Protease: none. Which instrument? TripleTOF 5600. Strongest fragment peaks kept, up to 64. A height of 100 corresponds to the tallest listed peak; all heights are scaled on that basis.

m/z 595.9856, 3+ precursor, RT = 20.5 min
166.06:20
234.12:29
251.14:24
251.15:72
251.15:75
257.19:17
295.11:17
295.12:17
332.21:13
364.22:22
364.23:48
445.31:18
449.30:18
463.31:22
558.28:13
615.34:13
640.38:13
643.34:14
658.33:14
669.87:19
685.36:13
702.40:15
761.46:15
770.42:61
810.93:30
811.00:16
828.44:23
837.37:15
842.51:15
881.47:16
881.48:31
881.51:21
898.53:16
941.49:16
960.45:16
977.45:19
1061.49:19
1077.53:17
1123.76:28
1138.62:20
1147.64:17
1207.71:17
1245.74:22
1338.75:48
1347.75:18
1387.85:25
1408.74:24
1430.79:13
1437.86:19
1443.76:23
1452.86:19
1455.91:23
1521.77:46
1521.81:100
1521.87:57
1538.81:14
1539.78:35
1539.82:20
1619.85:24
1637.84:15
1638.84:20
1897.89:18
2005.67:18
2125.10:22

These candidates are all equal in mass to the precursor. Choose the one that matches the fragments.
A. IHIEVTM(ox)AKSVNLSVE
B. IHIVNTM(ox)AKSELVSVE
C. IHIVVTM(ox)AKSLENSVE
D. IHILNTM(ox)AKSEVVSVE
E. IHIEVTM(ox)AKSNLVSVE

IHIVVTM(ox)AKSLENSVE, choice C. In terms of matched b and y ions, the counts are 5 for A, 6 for B, 10 for C, 5 for D and 5 for E.

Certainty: 0.99
Annotation: 251.15 (b2) | 364.23 (b3) | 463.31 (b4) | 332.21 (b6²⁺) | 881.48 (b8) | 1338.75 (b12) | 669.87 (b12²⁺) | 1539.82 (b14) | 770.42 (b14²⁺) | 1638.84 (b15) | 828.44 (y15-NH3²⁺) | 1521.81 (b14-H2O) | 810.93 (b15-H2O²⁺)